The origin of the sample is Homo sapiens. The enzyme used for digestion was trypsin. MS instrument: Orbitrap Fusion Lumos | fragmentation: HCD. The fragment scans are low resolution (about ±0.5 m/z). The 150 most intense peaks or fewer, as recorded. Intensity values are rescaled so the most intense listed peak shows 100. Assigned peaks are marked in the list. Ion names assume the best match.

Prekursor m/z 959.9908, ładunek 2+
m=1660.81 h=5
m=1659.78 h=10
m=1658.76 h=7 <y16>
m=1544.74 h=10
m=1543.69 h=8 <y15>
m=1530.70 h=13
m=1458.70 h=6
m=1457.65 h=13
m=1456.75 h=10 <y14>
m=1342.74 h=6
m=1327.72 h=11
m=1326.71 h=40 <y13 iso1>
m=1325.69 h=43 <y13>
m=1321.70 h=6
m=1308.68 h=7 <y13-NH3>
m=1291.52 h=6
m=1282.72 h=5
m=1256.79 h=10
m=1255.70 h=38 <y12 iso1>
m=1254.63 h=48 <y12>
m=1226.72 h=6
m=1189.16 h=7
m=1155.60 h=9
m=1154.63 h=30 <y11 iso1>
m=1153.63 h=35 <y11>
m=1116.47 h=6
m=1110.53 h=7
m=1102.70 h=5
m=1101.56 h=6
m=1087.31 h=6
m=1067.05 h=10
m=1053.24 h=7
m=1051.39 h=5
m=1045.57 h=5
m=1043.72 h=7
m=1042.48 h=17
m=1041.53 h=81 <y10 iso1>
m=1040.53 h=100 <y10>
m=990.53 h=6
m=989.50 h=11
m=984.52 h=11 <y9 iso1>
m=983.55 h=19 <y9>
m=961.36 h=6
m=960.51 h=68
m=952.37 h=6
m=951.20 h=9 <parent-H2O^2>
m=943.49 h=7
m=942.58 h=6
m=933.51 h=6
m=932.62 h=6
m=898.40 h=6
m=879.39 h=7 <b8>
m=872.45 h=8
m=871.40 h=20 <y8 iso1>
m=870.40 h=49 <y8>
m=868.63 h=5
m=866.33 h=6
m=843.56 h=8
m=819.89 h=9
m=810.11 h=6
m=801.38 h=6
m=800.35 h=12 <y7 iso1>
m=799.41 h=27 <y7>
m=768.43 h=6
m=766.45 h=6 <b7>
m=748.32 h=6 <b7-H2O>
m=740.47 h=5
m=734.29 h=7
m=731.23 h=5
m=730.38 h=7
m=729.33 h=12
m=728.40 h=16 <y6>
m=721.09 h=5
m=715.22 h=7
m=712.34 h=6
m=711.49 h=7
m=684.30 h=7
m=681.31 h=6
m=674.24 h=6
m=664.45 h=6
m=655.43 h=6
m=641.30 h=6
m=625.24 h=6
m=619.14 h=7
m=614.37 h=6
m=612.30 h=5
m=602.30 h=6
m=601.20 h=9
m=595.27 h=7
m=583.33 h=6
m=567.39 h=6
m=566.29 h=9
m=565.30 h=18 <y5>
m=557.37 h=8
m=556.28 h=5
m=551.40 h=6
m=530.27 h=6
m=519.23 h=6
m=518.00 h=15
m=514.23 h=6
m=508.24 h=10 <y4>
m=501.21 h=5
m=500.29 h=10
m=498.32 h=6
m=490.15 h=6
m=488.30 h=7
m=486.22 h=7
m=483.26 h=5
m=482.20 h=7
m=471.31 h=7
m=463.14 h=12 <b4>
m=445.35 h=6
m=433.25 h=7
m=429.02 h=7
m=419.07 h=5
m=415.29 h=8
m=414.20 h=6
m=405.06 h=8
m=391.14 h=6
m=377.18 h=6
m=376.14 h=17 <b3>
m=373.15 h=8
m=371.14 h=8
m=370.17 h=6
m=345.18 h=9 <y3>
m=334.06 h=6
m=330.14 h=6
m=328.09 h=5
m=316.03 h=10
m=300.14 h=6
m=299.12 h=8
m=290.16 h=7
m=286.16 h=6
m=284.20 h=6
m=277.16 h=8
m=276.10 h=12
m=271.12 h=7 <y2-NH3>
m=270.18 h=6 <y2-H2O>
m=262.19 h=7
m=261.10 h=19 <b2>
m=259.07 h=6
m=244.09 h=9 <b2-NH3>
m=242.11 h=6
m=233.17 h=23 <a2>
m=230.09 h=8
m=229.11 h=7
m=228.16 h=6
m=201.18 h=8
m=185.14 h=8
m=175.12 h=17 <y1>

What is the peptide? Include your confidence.
1. FLDSMATLGLAAYGYGIR, probability 99%

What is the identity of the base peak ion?
The ion at m/z 1040.53 is y10, corresponding to the last 10 residues (GLAAYGYGIR), charge 1+.

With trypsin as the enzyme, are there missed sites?
Missed cleavages: none.

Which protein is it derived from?
Glycogen phosphorylase, brain form (PYGB, P11216), residues 144 to 161; the same sequence is also encoded elsewhere (other genes: 3).